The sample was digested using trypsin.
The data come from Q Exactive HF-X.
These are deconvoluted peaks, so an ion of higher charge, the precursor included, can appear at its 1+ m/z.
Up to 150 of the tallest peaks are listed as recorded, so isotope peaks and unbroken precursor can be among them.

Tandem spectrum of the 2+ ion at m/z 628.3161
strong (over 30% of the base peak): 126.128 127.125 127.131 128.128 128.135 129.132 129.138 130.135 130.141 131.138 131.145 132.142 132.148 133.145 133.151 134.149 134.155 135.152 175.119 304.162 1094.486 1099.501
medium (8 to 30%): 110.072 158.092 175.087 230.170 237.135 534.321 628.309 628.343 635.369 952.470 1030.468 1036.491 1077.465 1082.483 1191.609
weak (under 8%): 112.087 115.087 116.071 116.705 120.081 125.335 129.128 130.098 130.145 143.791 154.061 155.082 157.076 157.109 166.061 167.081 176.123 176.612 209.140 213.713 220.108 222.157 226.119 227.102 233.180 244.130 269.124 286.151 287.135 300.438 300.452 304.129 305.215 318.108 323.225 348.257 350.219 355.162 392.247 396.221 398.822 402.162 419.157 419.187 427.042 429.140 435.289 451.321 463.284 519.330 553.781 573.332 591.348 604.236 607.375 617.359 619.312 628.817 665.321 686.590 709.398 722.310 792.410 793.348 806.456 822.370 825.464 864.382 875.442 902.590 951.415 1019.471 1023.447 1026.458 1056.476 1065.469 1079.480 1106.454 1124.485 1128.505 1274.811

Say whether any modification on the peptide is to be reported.
Yes. The peptide carries the following: a TMTpro tag on the N-terminus and oxidation on W5.

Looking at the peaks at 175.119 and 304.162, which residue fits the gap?
Peak-to-peak difference 129.043; matches glutamate (E), residue mass 129.043.

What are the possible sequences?
[TMTpro]-SAATW[Oxidation]DER, 90%

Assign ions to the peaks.
112.087 = imm. R-NH3, 126.128 = reporter, 127.125 = reporter, 127.131 = reporter, 128.128 = reporter, 128.135 = reporter, 129.128 = reporter, 129.132 = reporter, 129.138 = reporter, 130.135 = reporter, 130.141 = reporter, 130.145 = reporter, 131.138 = reporter, 131.145 = reporter, 132.142 = reporter, 132.148 = reporter, 133.145 = reporter, 133.151 = reporter, 134.149 = reporter, 134.155 = reporter, 135.152 = reporter, 157.109 = y1-H2O, 158.092 = y1-NH3, 175.119 = y1, 176.123 = y1 13C, 226.119 = int AAT-H2O, 244.130 = int AAT, 286.151 = y2-H2O, 287.135 = y2-NH3, 304.162 = y2, 305.215 = tag ion, 392.247 = b1, 402.162 = y3-NH3, 419.157 = int TW[Oxidation]D, 419.187 = y3, 435.289 = a2, 463.284 = b2, 534.321 = b3, 604.236 = y4-NH3, 607.375 = a4, 617.359 = b4-H2O, 619.312 = parent-H2O²⁺, 635.369 = b4, 722.310 = y5, 793.348 = y6, 864.382 = y7, 952.470 = b6

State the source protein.
Spectrin beta chain, non-erythrocytic 1 (SPTBN1, Q01082), residues 2065 to 2072.